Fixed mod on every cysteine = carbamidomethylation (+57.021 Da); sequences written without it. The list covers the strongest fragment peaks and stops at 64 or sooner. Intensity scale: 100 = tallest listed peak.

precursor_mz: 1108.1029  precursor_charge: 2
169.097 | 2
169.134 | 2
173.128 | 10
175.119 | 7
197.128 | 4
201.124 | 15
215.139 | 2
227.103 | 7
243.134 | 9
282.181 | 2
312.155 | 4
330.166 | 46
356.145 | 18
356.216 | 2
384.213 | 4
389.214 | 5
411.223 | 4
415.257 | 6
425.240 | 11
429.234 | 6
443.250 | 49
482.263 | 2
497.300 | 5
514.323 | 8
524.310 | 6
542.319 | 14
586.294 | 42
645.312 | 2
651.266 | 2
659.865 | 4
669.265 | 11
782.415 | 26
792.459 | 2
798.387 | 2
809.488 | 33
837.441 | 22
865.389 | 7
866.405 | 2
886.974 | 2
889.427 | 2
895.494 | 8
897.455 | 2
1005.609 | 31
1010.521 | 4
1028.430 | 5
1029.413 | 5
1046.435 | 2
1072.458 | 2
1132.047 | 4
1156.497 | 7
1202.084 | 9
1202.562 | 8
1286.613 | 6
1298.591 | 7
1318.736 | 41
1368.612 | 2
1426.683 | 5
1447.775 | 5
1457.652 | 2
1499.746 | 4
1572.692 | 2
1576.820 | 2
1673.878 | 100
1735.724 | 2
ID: SLELVPEEPSEPVPPLIVDR
Probability correct: 0.99
Monoisotopic mass: 2214.1784 Da | Share of listed intensity explained: 69% | From protein: ATPase family AAA domain-containing protein 2B (ATAD2B, Q9ULI0) | Protein positions: 1379-1398 | Taxon: Homo sapiens
Peak assignments: 169.13 = internal-VP-CO, 173.13 = a2, 175.12 = y1, 197.13 = internal-VP, 201.12 = b2, 215.14 = internal-LE-CO, 227.10 = internal-PE, 243.13 = internal-LE, 312.16 = b3-H2O, 330.17 = b3, 356.15 = internal-PEE, 356.22 = internal-LEL, 389.21 = y3, 415.26 = a4, 425.24 = b4-H2O, 443.25 = b4, 514.32 = a5, 524.31 = b5-H2O, 542.32 = b5, 659.87 = y12++, 792.46 = y7-NH3, 809.49 = y7, 837.44 = y15++, 886.97 = y16++, 897.46 = b8, 1005.61 = y9, 1318.74 = y12, 1447.78 = y13, 1576.82 = y14, 1673.88 = y15

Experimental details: Sampled organism(s): Homo sapiens. Sample conditions: material: peripheral blood mononuclear cell nuclear extract; treatment: none (nuclear proteome); extract: nuclear extract, FASP digest; method: label-free, SAX fractionation; fraction: SAX pH 3. The spectra were recorded with HCD fragmentation.